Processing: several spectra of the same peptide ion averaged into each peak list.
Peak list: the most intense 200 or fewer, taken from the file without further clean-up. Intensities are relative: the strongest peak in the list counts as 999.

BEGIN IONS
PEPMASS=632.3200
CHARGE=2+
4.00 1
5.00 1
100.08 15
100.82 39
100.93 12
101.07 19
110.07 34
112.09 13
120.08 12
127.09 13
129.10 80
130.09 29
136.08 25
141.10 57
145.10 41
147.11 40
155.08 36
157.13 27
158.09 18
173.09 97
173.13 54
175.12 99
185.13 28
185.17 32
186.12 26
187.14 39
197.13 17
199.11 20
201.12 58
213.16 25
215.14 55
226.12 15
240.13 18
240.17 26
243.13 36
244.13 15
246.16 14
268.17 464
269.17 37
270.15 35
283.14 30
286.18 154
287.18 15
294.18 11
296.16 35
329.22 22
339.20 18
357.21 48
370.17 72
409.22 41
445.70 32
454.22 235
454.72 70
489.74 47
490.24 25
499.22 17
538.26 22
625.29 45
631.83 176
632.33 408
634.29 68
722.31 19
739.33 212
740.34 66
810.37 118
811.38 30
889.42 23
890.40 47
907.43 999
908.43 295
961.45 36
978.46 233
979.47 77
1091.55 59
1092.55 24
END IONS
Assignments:
- 175.12: y1
- 246.16: y2
- 409.22: y3
- 538.26: y4
- 625.29: y5
- 739.33: y6
- 370.17: y6²⁺
- 810.37: y7
- 907.43: y8
- 454.22: y8²⁺
- 978.46: y9
- 489.74: y9²⁺
- 1091.55: y10
- 173.09: b2
- 286.18: b3
- 357.21: b4
- 158.09: y1-NH3
- 722.31: y6-NH3
- 889.42: y8-H2O
- 890.40: y8-NH3
- 445.70: y8-NH3²⁺
- 961.45: y9-NH3
- 155.08: b2-H2O
- 268.17: b3-H2O
- 339.20: b4-H2O
- 145.10: a2
- 329.22: a4
- 157.13: internal-IA-CO
- 185.13: internal-IA
- 187.14: internal-TI-CO
- 197.13: internal-TI-H2O
- 215.14: internal-TI
- 240.13: internal-APA
- 283.14: internal-PAN
- 499.22: internal-PANSE
- 112.09: R-NH3 immonium
- 136.08: Y immonium
- 269.17: b3-H2O M+1
- 287.18: b3 M+1
- 454.72: y8²⁺ M+1
- 490.24: y9²⁺ M+1
- 740.34: y6 M+1
- 811.38: y7 M+1
- 908.43: y8 M+1
- 979.47: y9 M+1
- 1092.55: y10 M+1
Sequence: ATIAPANSEYAR
Confidence: very strong
Modifications: none
Formula: C54H86N16O19
Matched intensity: 75%

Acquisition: Organism: Escherichia coli. MS2 fragmentation method: HCD.